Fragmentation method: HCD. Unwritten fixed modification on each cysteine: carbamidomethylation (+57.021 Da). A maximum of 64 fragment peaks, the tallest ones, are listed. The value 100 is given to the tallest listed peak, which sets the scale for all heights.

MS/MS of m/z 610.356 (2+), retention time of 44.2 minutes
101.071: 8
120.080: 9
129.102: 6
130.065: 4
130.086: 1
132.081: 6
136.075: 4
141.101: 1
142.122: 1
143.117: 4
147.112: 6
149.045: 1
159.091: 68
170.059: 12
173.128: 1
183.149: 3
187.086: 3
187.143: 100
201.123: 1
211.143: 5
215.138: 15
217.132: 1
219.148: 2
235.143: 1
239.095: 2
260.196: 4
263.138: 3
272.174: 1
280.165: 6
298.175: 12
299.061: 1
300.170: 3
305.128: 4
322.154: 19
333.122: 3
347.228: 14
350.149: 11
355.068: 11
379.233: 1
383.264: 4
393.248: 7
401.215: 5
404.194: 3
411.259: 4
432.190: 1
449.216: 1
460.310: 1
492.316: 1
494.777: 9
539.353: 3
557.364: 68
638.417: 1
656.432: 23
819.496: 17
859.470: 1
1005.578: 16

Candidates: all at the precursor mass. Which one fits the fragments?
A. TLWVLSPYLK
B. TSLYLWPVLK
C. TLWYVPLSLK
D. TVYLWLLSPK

TLWYVPLSLK, candidate C. How many b and y ions match? 6 for A, 2 for B, 10 for C and 3 for D.

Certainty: almost certain
Ions assigned: 147.112: y1, 260.196: y2, 347.228: y3, 460.310: y4, 557.364: y5, 656.432: y6, 819.496: y7, 1005.578: y8, 215.138: b2, 401.215: b3, 129.102: y1-H2O, 130.086: y1-NH3, 539.353: y5-H2O, 638.417: y6-H2O, 494.777: y8-NH3++, 187.143: a2, 173.128: internal LS-CO, 183.149: internal PL-CO, 201.123: internal LS, 211.143: internal PL, 235.143: internal YV-CO, 263.138: internal YV, 272.174: internal LW-CO, 280.165: internal PLS-H2O, 298.175: internal PLS, 300.170: internal LW, 322.154: internal WY-CO, 350.149: internal WY, 411.259: internal PLSL, 449.216: internal WYV, 136.075: immonium Y, 159.091: immonium W